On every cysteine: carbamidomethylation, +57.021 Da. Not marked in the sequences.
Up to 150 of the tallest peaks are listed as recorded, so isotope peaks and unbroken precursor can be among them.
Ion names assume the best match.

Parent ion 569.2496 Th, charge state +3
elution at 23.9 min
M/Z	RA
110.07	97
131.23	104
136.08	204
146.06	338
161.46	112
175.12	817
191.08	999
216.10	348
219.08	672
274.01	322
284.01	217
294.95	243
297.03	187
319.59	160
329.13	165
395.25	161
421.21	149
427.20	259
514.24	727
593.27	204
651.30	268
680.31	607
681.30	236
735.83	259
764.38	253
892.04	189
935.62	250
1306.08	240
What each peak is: imm H at 110.07; imm Y at 136.08; y1 at 175.12; a2 at 191.08; int. SQ at 216.10; b2 at 219.08; b3-H2O at 329.13; y3 at 427.20; y4 at 514.24; y10++ at 593.27; y5 at 651.30; y12++ at 680.31; y13-NH3++ at 735.83; y6 at 764.38
Possible peptides:
* MSQSSSYGNLHSHDR | 99%
Error: -0.3 ppm
Species: Homo sapiens

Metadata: Sample species: Homo sapiens. The technique used to fragment the peptides was HCD.